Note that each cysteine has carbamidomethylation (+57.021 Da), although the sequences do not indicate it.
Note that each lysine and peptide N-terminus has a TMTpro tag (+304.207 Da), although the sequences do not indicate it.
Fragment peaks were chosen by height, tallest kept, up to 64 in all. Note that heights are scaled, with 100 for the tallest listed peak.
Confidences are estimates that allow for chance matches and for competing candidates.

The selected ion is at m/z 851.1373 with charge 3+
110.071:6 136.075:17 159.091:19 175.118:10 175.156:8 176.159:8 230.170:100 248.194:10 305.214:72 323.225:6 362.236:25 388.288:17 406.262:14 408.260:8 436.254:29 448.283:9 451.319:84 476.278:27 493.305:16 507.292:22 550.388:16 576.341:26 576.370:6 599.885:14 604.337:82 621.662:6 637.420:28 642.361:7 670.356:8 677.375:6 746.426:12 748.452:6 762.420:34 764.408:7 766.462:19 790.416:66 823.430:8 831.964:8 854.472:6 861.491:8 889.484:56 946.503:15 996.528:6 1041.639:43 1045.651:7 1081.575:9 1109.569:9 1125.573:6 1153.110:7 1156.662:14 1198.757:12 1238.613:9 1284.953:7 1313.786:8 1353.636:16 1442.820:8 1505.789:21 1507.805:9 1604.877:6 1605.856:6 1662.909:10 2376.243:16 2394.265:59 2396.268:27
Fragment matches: 451.319 [y1], 604.337 [b3], 305.214 [whole tag], 790.416 [b4], 889.484 [b5], 762.420 [a4], 637.420 [y3], 476.278 [b2], 576.341 [a3], 362.236 [b1], 159.091 [W immonium], 766.462 [y4], 136.075 [Y immonium], 1353.636 [b9], 550.388 [y2], 946.503 [b6], 599.885 [y5²⁺], 1198.757 [y5], 1662.909 [y9], 448.283 [a2], 1109.569 [b7], 1238.613 [b8], 1081.575 [a7], 831.964 [y9²⁺], 861.491 [a5], 1442.820 [y7], 1313.786 [y6], 764.408 [int DKES], 748.452 [y4-H2O], 677.375 [int EDK]
Leading candidate: GNQWVGYEDKESVK [firm]
PTMs: only the fixed ones
Elemental formula: C96[13C]21H182N22[15N]6O34
Share of listed intensity explained: 57%
Bonds covered: 13 of 13
Measured neutral mass: 2550.390 Da
Residues whose order the peaks leave open: none

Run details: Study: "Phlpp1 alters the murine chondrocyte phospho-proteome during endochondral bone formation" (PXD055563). The material is from Mus musculus. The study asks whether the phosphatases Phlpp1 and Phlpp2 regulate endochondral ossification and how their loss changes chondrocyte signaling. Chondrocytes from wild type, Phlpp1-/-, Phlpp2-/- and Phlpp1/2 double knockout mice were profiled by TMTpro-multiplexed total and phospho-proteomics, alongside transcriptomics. Experimental condition: material: chondrocytes; extract: total protein (unenriched); fraction: 05. The peptides come from proteins digested with trypsin. Measurements were performed with Orbitrap Fusion Lumos as the instrument.